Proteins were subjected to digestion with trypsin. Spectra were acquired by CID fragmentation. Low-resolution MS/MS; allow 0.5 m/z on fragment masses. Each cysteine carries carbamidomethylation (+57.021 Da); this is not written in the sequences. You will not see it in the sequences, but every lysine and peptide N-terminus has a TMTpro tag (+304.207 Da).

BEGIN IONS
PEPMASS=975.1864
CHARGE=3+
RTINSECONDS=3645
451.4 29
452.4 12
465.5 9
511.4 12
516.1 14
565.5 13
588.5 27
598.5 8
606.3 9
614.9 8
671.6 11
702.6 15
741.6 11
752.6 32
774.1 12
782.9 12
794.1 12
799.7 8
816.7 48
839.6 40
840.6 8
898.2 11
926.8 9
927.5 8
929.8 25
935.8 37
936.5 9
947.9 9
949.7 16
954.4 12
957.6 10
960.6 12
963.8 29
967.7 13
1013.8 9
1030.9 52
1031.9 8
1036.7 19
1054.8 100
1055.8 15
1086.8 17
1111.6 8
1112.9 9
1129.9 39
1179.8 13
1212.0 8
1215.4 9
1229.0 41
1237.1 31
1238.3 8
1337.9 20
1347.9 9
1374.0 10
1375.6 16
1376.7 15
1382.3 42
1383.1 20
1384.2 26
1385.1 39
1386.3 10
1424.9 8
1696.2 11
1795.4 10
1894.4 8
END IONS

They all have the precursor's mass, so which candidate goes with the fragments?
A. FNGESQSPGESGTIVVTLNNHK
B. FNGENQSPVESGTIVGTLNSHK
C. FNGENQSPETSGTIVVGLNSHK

It is A, FNGESQSPGESGTIVVTLNNHK. How many b and y ions does each candidate match? 28 for A, 8 for B and 7 for C.

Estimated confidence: 0.99
Interpreted peaks: 451.4 y1; 588.5 y2; 702.6 y3; 816.7 y4; 929.8 y5; 465.5 y5^2+; 1030.9 y6; 516.1 y6^2+; 1129.9 y7; 565.5 y7^2+; 1229.0 y8; 614.9 y8^2+; 671.6 y9^2+; 794.1 y12^2+; 935.8 y15^2+; 1086.8 y18^2+; 1179.8 y20^2+; 1237.1 y21^2+; 752.6 b4; 839.6 b5; 967.7 b6; 1337.9 b10; 1424.9 b11; 1696.2 b14; 898.2 b15^2+; 1894.4 b16; 947.9 b16^2+; 1111.6 b19^2+; 799.7 y4-NH3; 1013.8 y6-NH3; 1112.9 y7-NH3; 1212.0 y8-NH3; 926.8 y15-H2O^2+; 927.5 y15-NH3^2+; 949.7 b6-H2O; 1036.7 b7-H2O; 1054.8 b7 or b18^2+; 840.6 b5 isotope; 1031.9 y6 isotope